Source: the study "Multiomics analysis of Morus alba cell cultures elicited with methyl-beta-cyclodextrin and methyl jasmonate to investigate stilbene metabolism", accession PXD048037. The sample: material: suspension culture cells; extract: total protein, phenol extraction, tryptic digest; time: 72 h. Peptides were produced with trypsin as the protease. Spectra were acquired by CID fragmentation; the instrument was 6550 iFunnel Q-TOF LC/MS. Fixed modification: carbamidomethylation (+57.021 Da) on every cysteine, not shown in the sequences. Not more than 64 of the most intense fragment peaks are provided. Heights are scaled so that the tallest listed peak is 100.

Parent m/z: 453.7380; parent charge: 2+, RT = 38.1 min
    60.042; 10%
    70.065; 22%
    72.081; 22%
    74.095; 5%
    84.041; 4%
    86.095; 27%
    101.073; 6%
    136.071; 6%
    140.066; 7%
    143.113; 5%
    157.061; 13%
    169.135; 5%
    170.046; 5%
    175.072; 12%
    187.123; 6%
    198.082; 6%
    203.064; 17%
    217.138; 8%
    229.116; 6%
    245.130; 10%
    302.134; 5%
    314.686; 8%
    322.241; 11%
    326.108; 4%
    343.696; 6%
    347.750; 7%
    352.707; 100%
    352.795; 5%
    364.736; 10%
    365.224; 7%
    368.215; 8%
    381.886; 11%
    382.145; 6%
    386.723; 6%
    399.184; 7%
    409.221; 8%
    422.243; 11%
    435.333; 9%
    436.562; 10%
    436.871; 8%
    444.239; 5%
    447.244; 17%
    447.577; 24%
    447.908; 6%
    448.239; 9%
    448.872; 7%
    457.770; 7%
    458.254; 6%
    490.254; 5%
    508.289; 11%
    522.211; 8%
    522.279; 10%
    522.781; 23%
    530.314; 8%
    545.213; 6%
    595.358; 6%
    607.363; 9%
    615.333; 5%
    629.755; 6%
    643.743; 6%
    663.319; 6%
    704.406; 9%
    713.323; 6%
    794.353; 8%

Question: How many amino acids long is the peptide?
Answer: 8 residues in total.

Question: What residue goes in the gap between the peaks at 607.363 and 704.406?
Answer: The separation is 97.043, consistent with proline (P) at residue mass 97.053.

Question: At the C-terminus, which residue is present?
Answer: The residue is arginine (R).

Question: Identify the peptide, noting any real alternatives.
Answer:
1) SDPVVSFR: high, 95%

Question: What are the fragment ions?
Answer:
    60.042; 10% [?]
    70.065; 22% [P immonium]
    72.081; 22% [V immonium]
    74.095; 5% [?]
    84.041; 4% [?]
    86.095; 27% [?]
    101.073; 6% [?]
    136.071; 6% [?]
    140.066; 7% [?]
    143.113; 5% [?]
    157.061; 13% [?]
    169.135; 5% [?]
    170.046; 5% [?]
    175.072; 12% [a2]
    187.123; 6% [?]
    198.082; 6% [?]
    203.064; 17% [b2]
    217.138; 8% [?]
    229.116; 6% [?]
    245.130; 10% [?]
    302.134; 5% [?]
    314.686; 8% [?]
    322.241; 11% [?]
    326.108; 4% [?]
    343.696; 6% [?]
    347.750; 7% [?]
    352.707; 100% [y6^2+]
    352.795; 5% [?]
    364.736; 10% [?]
    365.224; 7% [?]
    368.215; 8% [?]
    381.886; 11% [?]
    382.145; 6% [?]
    386.723; 6% [?]
    399.184; 7% [b4]
    409.221; 8% [y3]
    422.243; 11% [?]
    435.333; 9% [?]
    436.562; 10% [?]
    436.871; 8% [?]
    444.239; 5% [?]
    447.244; 17% [?]
    447.577; 24% [?]
    447.908; 6% [?]
    448.239; 9% [?]
    448.872; 7% [?]
    457.770; 7% [?]
    458.254; 6% [?]
    490.254; 5% [?]
    508.289; 11% [y4]
    522.211; 8% [?]
    522.279; 10% [?]
    522.781; 23% [?]
    530.314; 8% [?]
    545.213; 6% [?]
    595.358; 6% [?]
    607.363; 9% [y5]
    615.333; 5% [?]
    629.755; 6% [?]
    643.743; 6% [?]
    663.319; 6% [?]
    704.406; 9% [y6]
    713.323; 6% [?]
    794.353; 8% [?]

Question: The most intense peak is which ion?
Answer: At m/z 352.707: y6^2+, corresponding to the last 6 residues (PVVSFR), charge 2+.

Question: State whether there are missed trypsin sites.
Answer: None present.